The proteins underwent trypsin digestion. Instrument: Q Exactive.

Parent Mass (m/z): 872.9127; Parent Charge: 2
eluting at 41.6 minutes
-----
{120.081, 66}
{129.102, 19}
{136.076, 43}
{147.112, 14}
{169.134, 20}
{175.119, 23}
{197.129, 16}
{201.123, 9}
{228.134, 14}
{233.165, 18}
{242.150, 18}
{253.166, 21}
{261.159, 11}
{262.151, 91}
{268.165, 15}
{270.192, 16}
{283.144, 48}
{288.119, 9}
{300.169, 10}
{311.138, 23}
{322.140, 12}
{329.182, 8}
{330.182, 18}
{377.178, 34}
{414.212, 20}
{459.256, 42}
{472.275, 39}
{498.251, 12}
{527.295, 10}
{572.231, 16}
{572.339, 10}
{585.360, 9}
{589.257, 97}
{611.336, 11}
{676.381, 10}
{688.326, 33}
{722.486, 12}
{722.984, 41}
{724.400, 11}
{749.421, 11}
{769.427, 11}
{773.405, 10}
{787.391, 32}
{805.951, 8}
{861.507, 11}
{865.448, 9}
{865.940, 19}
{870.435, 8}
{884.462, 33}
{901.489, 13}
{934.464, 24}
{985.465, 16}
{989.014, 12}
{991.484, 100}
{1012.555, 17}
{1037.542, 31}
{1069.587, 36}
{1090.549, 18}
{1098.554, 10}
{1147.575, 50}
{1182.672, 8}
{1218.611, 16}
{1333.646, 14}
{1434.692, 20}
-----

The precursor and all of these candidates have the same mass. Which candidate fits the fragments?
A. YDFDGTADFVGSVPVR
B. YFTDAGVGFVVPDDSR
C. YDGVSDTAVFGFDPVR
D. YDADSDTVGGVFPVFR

B fits best.

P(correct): 99%
Fragment ions: y1 (175.119) | y2 (262.151) | y3 (377.178) | y5 (589.257) | y6 (688.326) | y7 (787.391) | y8 (934.464) | y9 (991.484) | y10 (1090.549) | y11 (1147.575) | y12 (1218.611) | y13 (1333.646) | y14 (1434.692) | b2 (311.138) | y5-NH3 (572.231) | a2 (283.144) | VP-CO internal (169.134) | VP internal (197.129) | AGV internal (228.134) | TDA internal (288.119) | imm(F) (120.081) | imm(Y) (136.076)